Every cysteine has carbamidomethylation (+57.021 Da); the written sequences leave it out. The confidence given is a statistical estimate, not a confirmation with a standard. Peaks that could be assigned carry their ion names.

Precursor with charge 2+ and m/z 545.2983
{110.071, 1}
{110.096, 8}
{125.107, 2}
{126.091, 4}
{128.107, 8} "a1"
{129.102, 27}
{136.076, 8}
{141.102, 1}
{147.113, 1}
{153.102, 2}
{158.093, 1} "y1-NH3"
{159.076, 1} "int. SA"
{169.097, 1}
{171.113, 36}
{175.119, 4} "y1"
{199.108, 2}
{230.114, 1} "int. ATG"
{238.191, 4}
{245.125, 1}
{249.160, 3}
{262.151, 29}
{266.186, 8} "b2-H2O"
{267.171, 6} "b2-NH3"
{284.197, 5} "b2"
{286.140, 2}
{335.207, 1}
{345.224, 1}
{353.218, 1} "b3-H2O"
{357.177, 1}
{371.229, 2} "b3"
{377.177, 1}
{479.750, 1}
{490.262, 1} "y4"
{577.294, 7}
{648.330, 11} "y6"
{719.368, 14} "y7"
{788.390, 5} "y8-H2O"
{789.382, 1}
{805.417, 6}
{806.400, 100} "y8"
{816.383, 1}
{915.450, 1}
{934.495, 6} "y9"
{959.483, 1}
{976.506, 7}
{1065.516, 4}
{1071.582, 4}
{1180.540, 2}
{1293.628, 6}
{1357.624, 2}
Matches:
1. [Acetyl]-LKSATGSEVR - low
2. LK[Acetyl]SATGSEVR - very low
The site of the modification is ambiguous.
Neutral mass: 1088.582 Da

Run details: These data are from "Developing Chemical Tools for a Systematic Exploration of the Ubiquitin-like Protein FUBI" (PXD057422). Biological source: Homo sapiens. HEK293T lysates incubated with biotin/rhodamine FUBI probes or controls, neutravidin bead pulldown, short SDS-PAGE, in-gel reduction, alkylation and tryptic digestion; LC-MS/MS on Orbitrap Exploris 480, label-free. Proteins were subjected to digestion with trypsin. Instrument: Orbitrap Exploris 480. The peak lists were processed by MaxQuant, which moves fragments of known charge to their 1+ m/z.